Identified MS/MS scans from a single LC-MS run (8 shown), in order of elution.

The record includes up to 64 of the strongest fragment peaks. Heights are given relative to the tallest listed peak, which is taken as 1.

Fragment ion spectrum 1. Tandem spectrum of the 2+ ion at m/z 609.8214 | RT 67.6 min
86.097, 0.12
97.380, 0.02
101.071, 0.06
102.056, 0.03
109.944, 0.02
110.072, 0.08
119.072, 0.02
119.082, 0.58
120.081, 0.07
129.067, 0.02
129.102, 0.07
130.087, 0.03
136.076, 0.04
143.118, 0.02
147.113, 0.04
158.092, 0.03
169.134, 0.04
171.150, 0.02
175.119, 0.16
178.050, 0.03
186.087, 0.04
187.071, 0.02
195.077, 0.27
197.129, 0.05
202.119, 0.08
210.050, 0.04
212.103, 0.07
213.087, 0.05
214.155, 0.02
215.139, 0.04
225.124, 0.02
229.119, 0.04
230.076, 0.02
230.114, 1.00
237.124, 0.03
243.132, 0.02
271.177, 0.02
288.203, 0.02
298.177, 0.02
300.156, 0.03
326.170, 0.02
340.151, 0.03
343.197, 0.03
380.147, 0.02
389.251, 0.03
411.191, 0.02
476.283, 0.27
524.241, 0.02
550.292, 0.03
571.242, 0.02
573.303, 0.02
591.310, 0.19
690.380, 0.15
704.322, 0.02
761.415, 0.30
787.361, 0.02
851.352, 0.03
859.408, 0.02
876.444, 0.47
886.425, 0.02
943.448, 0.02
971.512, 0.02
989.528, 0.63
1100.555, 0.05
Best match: TQIDAVDSTIR, very strong
Fragment ions: 86.097 -> immonium L/I | 101.071 -> immonium Q | 158.092 -> y1-NH3 | 175.119 -> y1 | 187.071 -> internal-DA | 197.129 -> internal-TI-H2O | 202.119 -> a2 | 212.103 -> b2-H2O | 213.087 -> b2-NH3 | 215.139 -> internal-TI | 229.119 -> internal-ID | 230.114 -> b2 | 271.177 -> y2-NH3 | 288.203 -> y2 | 300.156 -> internal-IDA | 326.170 -> b3-NH3 | 343.197 -> b3 | 389.251 -> y3 | 476.283 -> y4 | 550.292 -> y10-H2O²⁺ | 573.303 -> y5-H2O | 591.310 -> y5 | 690.380 -> y6 | 761.415 -> y7 | 876.444 -> y8 | 971.512 -> y9-H2O | 989.528 -> y9 | 1100.555 -> y10-NH3

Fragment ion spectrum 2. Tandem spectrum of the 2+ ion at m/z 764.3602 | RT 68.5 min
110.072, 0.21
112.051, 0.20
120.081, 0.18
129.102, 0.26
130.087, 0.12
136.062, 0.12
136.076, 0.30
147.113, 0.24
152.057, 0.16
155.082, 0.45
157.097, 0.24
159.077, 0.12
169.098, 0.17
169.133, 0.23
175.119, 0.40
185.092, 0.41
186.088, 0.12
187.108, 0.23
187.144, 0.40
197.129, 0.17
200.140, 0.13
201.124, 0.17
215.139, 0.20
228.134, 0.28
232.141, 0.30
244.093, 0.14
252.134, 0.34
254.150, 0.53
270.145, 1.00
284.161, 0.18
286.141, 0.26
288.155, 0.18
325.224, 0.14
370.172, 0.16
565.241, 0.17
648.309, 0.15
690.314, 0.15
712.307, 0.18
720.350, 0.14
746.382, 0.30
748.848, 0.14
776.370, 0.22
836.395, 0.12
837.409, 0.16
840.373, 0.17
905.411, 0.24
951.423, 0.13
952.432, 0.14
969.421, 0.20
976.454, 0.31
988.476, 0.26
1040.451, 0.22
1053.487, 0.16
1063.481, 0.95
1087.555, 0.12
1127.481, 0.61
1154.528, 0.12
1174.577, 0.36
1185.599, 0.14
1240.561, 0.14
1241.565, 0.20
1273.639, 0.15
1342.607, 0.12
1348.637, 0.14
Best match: VSTISAEQFNEM(ox)R, very strong
Fragment ions: 120.081 -> immonium F | 169.098 -> b2-H2O | 175.119 -> y1 | 187.108 -> b2 | 270.145 -> b3-H2O | 288.155 -> b3 | 565.241 -> y4 | 648.309 -> y5-CH4SO | 712.307 -> y5 | 776.370 -> y6-CH4SO | 840.373 -> y6 | 905.411 -> y7-CH4SO | 969.421 -> y7 | 976.454 -> y8-CH4SO | 1040.451 -> y8 | 1063.481 -> y9-CH4SO | 1127.481 -> y9 | 1240.561 -> y10 | 1241.565 -> y10+i

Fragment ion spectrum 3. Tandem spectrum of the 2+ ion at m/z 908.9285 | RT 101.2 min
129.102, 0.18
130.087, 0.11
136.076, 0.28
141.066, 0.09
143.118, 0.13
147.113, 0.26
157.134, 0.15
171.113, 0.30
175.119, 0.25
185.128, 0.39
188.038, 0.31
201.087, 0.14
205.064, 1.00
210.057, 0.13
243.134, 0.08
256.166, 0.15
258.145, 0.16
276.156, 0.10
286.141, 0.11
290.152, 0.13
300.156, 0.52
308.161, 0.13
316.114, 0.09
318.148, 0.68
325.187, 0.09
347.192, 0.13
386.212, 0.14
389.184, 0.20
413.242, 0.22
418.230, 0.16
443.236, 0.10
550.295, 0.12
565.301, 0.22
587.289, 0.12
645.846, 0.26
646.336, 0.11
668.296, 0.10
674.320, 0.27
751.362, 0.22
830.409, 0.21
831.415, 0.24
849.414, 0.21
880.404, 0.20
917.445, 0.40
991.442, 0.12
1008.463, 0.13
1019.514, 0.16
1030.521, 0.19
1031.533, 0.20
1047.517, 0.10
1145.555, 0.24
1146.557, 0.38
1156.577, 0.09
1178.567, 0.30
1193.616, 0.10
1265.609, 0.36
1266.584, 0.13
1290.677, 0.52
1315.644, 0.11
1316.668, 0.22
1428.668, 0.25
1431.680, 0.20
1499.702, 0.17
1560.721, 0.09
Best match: GM(ox)LAYSGLQEGEFAAEK, very strong
Fragment ions: 129.102 -> y1-H2O | 130.087 -> y1-NH3 | 136.076 -> immonium Y | 141.066 -> b2-CH4SO | 147.113 -> y1 | 205.064 -> b2 | 258.145 -> y2-H2O | 276.156 -> y2 | 290.152 -> a3 | 316.114 -> internal-EGE | 318.148 -> b3 | 325.187 -> b4-CH4SO | 347.192 -> y3 | 389.184 -> b4 | 418.230 -> y4 | 565.301 -> y5 | 751.362 -> y7 | 880.404 -> y8 | 991.442 -> y9-NH3 | 1008.463 -> y9 | 1178.567 -> y11 | 1265.609 -> y12 | 1428.668 -> y13 | 1499.702 -> y14

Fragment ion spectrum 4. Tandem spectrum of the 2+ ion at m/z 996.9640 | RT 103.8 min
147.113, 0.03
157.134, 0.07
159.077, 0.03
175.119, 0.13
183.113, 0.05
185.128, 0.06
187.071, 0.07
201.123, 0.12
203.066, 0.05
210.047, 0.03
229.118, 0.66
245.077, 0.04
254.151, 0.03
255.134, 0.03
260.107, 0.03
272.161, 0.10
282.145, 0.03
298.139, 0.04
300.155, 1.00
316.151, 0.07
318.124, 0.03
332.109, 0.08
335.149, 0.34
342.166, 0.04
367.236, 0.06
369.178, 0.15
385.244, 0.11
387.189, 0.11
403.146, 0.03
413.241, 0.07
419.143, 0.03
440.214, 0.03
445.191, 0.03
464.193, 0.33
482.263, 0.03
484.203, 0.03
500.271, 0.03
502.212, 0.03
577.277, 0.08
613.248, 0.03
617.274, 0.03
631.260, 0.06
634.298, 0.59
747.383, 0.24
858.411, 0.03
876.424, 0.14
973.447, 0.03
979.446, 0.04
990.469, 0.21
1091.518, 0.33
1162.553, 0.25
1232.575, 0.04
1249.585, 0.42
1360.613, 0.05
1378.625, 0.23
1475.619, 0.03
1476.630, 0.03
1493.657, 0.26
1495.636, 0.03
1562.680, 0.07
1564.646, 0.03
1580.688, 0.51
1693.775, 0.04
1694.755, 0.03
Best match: IDALSDESATNEIGIEC(cam)R, very strong
Fragment ions: 157.134 -> internal-AL-CO | 159.077 -> internal-SA | 175.119 -> y1 | 185.128 -> internal-AL | 187.071 -> internal-DA | 201.123 -> a2 | 203.066 -> internal-SD | 229.118 -> b2 | 245.077 -> internal-DE | 272.161 -> a3 | 282.145 -> b3-H2O | 298.139 -> internal-LSD-H2O | 300.155 -> b3 | 316.151 -> internal-LSD | 318.124 -> y2-NH3 | 332.109 -> internal-SDE | 335.149 -> y2 | 385.244 -> a4 | 387.189 -> internal-DALS | 403.146 -> internal-DESA | 413.241 -> b4 | 419.143 -> internal-SDES | 445.191 -> internal-LSDE | 464.193 -> y3 | 482.263 -> b5-H2O | 500.271 -> b5 | 577.277 -> y4 | 617.274 -> y5-NH3 | 634.298 -> y5 | 747.383 -> y6 | 858.411 -> y7-H2O | 876.424 -> y7 | 973.447 -> y8-NH3 | 990.469 -> y8 | 1091.518 -> y9 | 1162.553 -> y10 | 1249.585 -> y11 | 1360.613 -> y12-H2O | 1378.625 -> y12 | 1476.630 -> y13-NH3 | 1493.657 -> y13 | 1562.680 -> y14-H2O | 1580.688 -> y14 | 1693.775 -> y15

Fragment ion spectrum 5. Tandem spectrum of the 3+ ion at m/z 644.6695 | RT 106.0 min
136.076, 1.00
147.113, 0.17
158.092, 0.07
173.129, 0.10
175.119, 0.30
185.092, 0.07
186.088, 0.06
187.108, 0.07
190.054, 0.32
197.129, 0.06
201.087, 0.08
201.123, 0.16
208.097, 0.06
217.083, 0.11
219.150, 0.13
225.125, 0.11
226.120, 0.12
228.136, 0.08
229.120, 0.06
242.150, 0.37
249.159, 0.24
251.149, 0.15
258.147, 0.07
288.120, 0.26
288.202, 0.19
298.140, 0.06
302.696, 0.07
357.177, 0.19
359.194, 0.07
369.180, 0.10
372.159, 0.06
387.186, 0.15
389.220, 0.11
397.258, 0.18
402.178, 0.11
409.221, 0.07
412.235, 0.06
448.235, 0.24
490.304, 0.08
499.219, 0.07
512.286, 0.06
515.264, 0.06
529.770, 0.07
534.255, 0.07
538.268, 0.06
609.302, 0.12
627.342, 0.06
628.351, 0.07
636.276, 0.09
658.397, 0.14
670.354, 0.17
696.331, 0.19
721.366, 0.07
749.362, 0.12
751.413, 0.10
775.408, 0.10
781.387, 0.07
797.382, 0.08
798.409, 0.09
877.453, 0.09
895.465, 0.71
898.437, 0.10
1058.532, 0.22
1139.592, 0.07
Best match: LQFVSEAVYPQSADHLK, very strong
Fragment ions: 136.076 -> immonium Y | 147.113 -> y1 | 187.108 -> internal-VS | 201.087 -> internal-EA | 217.083 -> internal-SE | 225.125 -> b2-NH3 | 226.120 -> internal-PQ | 242.150 -> b2 | 251.149 -> internal-HL | 288.120 -> internal-SEA | 387.186 -> internal-VSEA | 389.220 -> b3 | 397.258 -> y3 | 448.235 -> y8²⁺ | 499.219 -> internal-PQSAD | 512.286 -> y4 | 515.264 -> y14³⁺ | 529.770 -> y9²⁺ | 636.276 -> internal-PQSADH | 670.354 -> y6 | 775.408 -> b7 | 781.387 -> y7-NH3 | 798.409 -> y7 | 877.453 -> y8-H2O | 895.465 -> y8 | 1058.532 -> y9 | 1139.592 -> y10-H2O

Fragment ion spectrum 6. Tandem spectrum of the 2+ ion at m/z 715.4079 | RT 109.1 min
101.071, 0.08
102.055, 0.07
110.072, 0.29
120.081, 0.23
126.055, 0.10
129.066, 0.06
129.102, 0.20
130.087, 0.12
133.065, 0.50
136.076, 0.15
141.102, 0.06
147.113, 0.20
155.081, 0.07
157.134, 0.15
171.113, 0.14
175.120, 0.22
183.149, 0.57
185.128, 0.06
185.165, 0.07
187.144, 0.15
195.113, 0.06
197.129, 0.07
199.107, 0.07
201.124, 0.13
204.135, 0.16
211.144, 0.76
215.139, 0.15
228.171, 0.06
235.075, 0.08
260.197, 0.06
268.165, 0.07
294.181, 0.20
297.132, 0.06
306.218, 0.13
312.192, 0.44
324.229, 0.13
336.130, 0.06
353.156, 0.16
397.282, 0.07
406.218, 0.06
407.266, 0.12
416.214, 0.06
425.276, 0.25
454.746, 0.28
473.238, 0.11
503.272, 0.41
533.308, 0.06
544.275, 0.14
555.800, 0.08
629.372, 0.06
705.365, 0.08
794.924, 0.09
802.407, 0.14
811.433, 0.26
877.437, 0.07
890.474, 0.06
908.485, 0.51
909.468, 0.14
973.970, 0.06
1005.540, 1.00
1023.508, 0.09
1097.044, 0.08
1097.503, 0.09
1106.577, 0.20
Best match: LPITPPPGIAGPDGK, very strong
Fragment ions: 101.071 -> internal-AG-CO | 129.066 -> internal-AG | 129.102 -> y1-H2O | 130.087 -> y1-NH3 | 147.113 -> y1 | 155.081 -> internal-PG | 157.134 -> internal-IA-CO | 171.113 -> internal-GI | 183.149 -> a2 | 185.128 -> internal-IA | 187.144 -> internal-IT-CO | 195.113 -> internal-PP | 197.129 -> internal-IT-H2O | 199.107 -> internal-TP | 204.135 -> y2 | 211.144 -> b2 | 215.139 -> internal-IT | 268.165 -> internal-PGI | 294.181 -> internal-PIT-H2O | 306.218 -> b3-H2O | 312.192 -> internal-PIT | 324.229 -> b3 | 397.282 -> a4 | 406.218 -> y9²⁺ | 407.266 -> b4-H2O | 416.214 -> y4 | 425.276 -> b4 | 454.746 -> y10²⁺ | 473.238 -> y5 | 503.272 -> y11²⁺ | 533.308 -> internal-PPPGIA | 544.275 -> y6 | 811.433 -> y9 | 890.474 -> y10-H2O | 908.485 -> y10 | 1005.540 -> y11 | 1106.577 -> y12

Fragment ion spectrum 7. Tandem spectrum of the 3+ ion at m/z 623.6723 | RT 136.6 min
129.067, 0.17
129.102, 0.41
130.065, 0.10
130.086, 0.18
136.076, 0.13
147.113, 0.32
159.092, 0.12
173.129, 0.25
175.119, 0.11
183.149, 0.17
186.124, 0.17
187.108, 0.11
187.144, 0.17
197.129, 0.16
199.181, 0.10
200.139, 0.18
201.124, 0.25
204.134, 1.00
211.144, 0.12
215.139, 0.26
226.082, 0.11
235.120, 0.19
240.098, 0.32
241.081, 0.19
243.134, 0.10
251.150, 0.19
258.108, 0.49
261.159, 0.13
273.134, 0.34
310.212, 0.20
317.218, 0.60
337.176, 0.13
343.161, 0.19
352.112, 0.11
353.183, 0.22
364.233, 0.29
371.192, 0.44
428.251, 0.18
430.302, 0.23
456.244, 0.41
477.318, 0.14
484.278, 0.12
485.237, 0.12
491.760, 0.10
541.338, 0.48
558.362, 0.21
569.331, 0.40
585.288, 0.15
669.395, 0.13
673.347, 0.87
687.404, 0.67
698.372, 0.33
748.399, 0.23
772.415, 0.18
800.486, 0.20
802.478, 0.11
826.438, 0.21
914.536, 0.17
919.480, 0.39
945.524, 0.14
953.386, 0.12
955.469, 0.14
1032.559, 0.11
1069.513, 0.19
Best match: LPSTGIEQENIEQIIGK, very strong
Fragment ions: 129.102 -> y1-H2O | 130.086 -> y1-NH3 | 147.113 -> y1 | 183.149 -> a2 | 186.124 -> y2-H2O | 187.108 -> y2-NH3 | 204.134 -> y2 | 211.144 -> b2 | 215.139 -> internal-IE-CO | 240.098 -> internal-EQ-H2O | 243.134 -> internal-IE | 258.108 -> internal-EQ | 317.218 -> y3 | 343.161 -> internal-PSTG | 353.183 -> internal-IEQ-H2O | 371.192 -> internal-IEQ | 428.251 -> a5 | 430.302 -> y4 | 456.244 -> b5 | 484.278 -> internal-IEQI | 485.237 -> internal-QENI | 541.338 -> y5-NH3 | 558.362 -> y5 | 569.331 -> b6 | 585.288 -> internal-PSTGIE | 669.395 -> y6-H2O | 687.404 -> y6 | 698.372 -> b7 | 800.486 -> y7 | 826.438 -> b8 | 914.536 -> y8 | 955.469 -> b9 | 1069.513 -> b10

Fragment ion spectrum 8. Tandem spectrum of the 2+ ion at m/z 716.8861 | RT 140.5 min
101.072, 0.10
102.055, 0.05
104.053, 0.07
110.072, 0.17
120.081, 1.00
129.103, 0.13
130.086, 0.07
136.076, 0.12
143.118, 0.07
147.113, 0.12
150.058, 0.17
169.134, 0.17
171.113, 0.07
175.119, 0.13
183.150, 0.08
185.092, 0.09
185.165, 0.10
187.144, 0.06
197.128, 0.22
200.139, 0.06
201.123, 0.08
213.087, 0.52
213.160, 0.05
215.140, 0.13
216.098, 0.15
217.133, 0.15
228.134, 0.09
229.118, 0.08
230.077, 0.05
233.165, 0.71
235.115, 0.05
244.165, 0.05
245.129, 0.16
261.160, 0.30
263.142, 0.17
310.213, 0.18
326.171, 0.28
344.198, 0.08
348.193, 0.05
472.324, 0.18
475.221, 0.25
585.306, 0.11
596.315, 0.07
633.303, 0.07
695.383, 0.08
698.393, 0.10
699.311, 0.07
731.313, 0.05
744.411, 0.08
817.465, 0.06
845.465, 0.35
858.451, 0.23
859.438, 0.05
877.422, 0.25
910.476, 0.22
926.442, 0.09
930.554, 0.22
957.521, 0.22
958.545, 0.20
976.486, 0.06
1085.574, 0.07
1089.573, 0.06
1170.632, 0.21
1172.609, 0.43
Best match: FPVLVPFHSFDK, very strong
Fragment ions: 110.072 -> immonium H | 120.081 -> immonium F | 129.103 -> y1-H2O | 130.086 -> y1-NH3 | 147.113 -> y1 | 217.133 -> a2 | 245.129 -> b2 | 310.213 -> internal-PVL | 344.198 -> b3 | 633.303 -> y5 | 731.313 -> internal-PFHSFD | 877.422 -> y7 | 976.486 -> y8 | 1089.573 -> y9 | 1170.632 -> y10-H2O

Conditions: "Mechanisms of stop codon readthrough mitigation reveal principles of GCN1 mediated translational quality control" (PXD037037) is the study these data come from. The study's record names Caenorhabditis elegans and Homo sapiens. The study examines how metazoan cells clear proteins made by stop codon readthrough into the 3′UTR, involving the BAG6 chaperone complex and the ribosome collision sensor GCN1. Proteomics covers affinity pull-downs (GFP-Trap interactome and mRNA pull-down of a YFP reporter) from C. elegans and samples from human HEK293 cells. The sample was digested using trypsin. Instrument = Q Exactive HF; fragmentation = HCD.